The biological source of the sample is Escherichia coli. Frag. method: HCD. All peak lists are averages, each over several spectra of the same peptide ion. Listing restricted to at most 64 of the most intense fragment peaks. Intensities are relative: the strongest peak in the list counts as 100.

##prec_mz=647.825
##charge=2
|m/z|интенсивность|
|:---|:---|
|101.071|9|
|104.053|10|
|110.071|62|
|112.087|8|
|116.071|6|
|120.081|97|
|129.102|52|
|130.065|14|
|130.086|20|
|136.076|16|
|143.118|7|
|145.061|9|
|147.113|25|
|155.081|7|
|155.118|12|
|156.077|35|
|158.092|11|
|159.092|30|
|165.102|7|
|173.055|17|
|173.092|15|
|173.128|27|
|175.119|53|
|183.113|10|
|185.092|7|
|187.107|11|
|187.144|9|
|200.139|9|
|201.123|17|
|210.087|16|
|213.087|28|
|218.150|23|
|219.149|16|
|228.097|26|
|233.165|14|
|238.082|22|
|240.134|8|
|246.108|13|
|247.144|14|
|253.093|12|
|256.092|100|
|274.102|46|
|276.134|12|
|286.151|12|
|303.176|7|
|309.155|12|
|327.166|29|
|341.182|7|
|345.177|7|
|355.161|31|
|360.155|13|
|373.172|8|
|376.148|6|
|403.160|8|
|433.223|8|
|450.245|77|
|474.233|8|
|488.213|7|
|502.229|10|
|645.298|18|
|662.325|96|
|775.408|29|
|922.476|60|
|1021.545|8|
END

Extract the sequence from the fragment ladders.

The precursor at m/z 647.825 with charge 2+ has a neutral mass of 1293.635 Da.

y series, read from the C-terminus, beginning at water plus a proton (19.018):
y1 175.119: +156.101 = R
y2 303.176: +128.057 = Q
y3 450.245: +147.069 = F
y5 662.325: +212.080 = a mass that would fit D + P
y6 775.408: +113.083 = L/I
y7 922.476: +147.068 = F
y8 1021.545: +99.069 = V
The whole peptide (MH+) lies 273.10 above the last y ion, matching a mass that would fit S + W

From the N-terminus, the b series, with one proton (1.007) as its origin:
b2 173.055: +172.048 = a mass that would fit D + G
b3 274.102: +101.047 = T
b4 373.172: +99.070 = V

Reading, N- to C-terminus: [172.048]TVFL[212.080]FQR (unresolved stretches are given as masses). Read L as L or I.

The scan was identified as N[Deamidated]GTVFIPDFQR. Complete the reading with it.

172.048 Da is N[Deamidated]G, whose residues add up to 172.048.
212.080 Da is PD, whose residues add up to 212.080.
Calculated mass 1293.635 Da; observed 1293.635 Da.

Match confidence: secure, 99%
Explained peaks:
y1 175.119
y2 303.176
y3 450.245
y5 662.325
y6 775.408
y7 922.476
y8 1021.545
b2 173.055
b3 274.102
b4 373.172
y1-NH3 158.092
y2-NH3 286.151
y3-NH3 433.223
y5-NH3 645.298
b3-H2O 256.092
b4-H2O 355.161
b5-H2O 502.229
a2 145.061
a3 246.108
a4 345.177
TV-CO internal 173.128
TV-H2O internal 183.113
PD-CO internal 185.092
TV internal 201.123
PD internal 213.087
VF-CO internal 219.149
VF internal 247.144
FQ internal 276.134
PDF internal 360.155
PDFQ internal 488.213
imm(Q) 101.071
imm(R-NH3) 112.087
imm(F) 120.081